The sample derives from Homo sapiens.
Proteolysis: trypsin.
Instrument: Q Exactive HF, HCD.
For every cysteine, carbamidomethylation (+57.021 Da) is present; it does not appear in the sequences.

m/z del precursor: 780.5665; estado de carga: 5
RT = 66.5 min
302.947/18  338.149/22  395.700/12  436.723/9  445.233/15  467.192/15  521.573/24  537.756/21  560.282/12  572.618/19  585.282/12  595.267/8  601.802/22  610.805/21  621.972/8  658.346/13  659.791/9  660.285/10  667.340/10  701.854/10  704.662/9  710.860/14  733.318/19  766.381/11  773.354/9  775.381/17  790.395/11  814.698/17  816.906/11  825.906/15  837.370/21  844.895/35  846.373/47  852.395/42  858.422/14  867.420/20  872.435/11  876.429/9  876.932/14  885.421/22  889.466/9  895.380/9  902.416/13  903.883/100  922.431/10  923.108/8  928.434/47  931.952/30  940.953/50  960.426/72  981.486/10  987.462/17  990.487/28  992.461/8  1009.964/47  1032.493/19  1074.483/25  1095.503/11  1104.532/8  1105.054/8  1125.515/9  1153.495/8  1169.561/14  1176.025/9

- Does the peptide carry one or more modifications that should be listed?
  None.

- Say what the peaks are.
  872.435 = y7; 436.723 = y7^2; 987.462 = y8 +D; 1074.483 = y9 +S; 537.756 = y9^2; 595.267 = y10^2 +D; 659.791 = y11^2 +E; 733.318 = y12^2 +F; 521.573 = y13^3 +P; 846.373 = y14^2 +E; 903.883 = y15^2 +D; 960.426 = y16^2 +L; 1009.964 = y17^2 +V; 790.395 = b7; 395.700 = b7^2; 889.466 = b8 +V; 445.233 = b8^2; 560.282 = b10^2 +TE; 610.805 = b11^2 +T; 667.340 = b12^2 +I; 710.860 = b13^2 +S; 775.381 = b14^2 +E; 825.906 = b15^2 +T; 876.429 = b16^2 +T; 940.953 = b17^2 +E; 990.487 = b18^2 +V; 1104.532 = b20^2 +LD; 837.370 = y14-H2O^2; 895.380 = y15-NH3^2; 773.354 = b7-NH3; 601.802 = b11-H2O^2; 658.346 = b12-H2O^2; 701.854 = b13-H2O^2; 766.381 = b14-H2O^2; 816.906 = b15-H2O^2; 867.420 = b16-H2O^2; 931.952 = b17-H2O^2; 981.486 = b18-H2O^2; 876.932 = b16^2+i

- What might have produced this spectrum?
  * KHHNSSVVTETISETTEVLDEPFEDSDSERPMPR - almost certain, 99%

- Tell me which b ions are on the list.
  b7, b8, b10, b11, b12, b13, b14, b15, b16, b17, b18 and b20.